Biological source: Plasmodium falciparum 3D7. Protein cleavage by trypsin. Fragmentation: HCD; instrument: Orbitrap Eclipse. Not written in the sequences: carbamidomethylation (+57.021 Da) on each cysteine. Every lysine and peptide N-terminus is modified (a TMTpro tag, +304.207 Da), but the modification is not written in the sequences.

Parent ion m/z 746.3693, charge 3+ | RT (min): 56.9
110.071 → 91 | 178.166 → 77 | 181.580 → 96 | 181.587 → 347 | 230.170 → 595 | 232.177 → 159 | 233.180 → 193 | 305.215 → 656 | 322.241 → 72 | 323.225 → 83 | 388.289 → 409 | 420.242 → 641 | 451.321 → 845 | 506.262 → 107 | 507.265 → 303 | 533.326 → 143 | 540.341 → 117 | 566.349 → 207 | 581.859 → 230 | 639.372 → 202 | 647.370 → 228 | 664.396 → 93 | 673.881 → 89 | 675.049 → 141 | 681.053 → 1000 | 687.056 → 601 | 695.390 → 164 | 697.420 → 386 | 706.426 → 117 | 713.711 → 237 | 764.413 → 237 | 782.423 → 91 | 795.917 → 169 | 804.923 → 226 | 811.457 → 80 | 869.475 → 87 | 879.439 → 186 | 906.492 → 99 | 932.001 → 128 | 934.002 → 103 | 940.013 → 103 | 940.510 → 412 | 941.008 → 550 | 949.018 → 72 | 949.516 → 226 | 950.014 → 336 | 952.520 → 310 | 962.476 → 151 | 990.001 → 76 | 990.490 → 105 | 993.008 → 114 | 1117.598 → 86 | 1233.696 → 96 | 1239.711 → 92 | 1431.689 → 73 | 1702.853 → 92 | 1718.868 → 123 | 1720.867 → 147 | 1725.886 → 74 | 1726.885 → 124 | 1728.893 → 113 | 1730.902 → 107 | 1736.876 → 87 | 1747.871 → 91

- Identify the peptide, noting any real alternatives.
  DINKT[Phospho]DS[Phospho]EDK
Reliability: 99%

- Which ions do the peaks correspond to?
  451.321 y(1) | 305.215 whole tag | 420.242 b(1) | 713.711 precursor-H3PO4^3 | 764.413 y(4)-H3PO4 | 581.859 b(5)-H3PO4^2 | 647.370 b(3) | 566.349 y(2) | 639.372 b(6)-H3PO4^2 | 879.439 y(5)-H3PO4 | 695.390 y(3) | 533.326 b(2) | 540.341 b(4)^2

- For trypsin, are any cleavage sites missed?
  1, located after K4.